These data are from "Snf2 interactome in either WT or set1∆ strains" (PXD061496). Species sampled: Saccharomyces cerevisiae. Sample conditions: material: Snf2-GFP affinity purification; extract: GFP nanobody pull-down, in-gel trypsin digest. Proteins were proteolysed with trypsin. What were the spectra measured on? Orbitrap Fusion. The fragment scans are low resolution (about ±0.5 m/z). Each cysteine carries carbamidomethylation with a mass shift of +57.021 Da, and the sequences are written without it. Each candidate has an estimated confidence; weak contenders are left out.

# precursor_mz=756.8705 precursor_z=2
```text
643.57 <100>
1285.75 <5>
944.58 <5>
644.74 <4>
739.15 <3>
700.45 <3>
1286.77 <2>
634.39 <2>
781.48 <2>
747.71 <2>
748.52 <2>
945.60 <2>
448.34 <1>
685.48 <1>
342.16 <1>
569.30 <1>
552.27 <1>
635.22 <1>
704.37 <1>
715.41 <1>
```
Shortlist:
1. LNPN[+0.9840]EYFSVTTAR - 90%
PTMs: deamidation on N4 | Chemical formula: C67H101N17O23 | Error: +0.5 ppm | Share of listed intensity explained: 89% | Cleavages seen: 6 of 12 | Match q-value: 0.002 | Neutral mass: 1511.726 Da
Peaks accounted for: 448.34 y4+; 552.27 b5-NH3+; 569.30 b5+; 634.39 y6+; 635.22 y6+ M+1; 643.57 y11++; 700.45 y12++; 781.48 y7+; 944.58 y8+; 945.60 y8+ M+1; 1285.75 y11+; 1286.77 y11+ M+1